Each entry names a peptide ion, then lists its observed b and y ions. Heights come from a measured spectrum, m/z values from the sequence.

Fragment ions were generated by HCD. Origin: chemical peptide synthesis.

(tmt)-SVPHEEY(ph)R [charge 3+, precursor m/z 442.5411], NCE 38
175.119 [180](y1) 317.202 [220](b1) 325.695 [70](b4^2) 390.216 [40](b5^2) 407.150 [80](y5^2)
416.271 [999](b2) 418.149 [170](y2) 454.737 [20](b6^2) 455.676 [60](y6^2) 513.323 [50](b3)
547.191 [140](y3) 576.252 [20](b7^2) 676.234 [150](y4) 813.293 [110](y5) 910.345 [30](y6)

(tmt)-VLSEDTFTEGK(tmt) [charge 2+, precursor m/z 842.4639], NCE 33
329.239 [999](b1) 376.276 [170](y1) 433.297 [689](y2) 442.323 [509](b2) 529.355 [180](b3)
562.340 [200](y3) 658.397 [160](b4) 663.387 [260](y4) 773.424 [519](b5) 810.456 [150](y5)
874.472 [130](b6) 911.504 [350](y6) 1021.540 [80](b7) 1026.531 [120](y7) 1122.588 [50](b8)
1155.573 [60](y8) 1242.605 [160](y9) 1251.631 [80](b9) 1308.652 [20](b10) 1355.689 [160](y10)

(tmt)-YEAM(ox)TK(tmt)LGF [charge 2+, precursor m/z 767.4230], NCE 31
166.086 [45](y1) 393.234 [651](b1) 522.276 [999](b2) 593.313 [484](b3) 599.831 [696](b6^2)
656.373 [999](b7^2) 684.883 [666](b8^2) 693.450 [908](y4) 740.349 [151](b4) 794.497 [484](y5)
841.396 [91](b5) 941.533 [136](y6) 1012.570 [257](y7) 1141.612 [272](y8) 1311.738 [590](b7)

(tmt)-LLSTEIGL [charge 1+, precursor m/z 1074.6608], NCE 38
189.123 [10](y2) 302.207 [10](y3) 343.254 [999](b1) 456.338 [470](b2) 543.370 [320](b3)
644.418 [170](b4) 773.461 [330](b5) 886.545 [30](b6)

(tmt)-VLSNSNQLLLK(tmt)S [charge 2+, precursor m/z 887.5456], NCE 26
329.239 [200](b1) 442.323 [160](b2) 463.308 [160](y2) 529.355 [70](b3) 576.392 [140](y3)
643.398 [60](b4) 689.476 [110](y4) 723.430 [30](y11^2) 730.430 [60](b5) 802.560 [70](y5)
835.024 [999](b11^2) 844.473 [60](b6) 930.619 [70](y6) 972.531 [90](b7) 1044.661 [60](y7)
1085.615 [120](b8) 1131.693 [80](y8) 1198.699 [150](b9) 1245.736 [80](y9) 1311.783 [120](b10)
1332.768 [200](y10) 1445.853 [250](y11)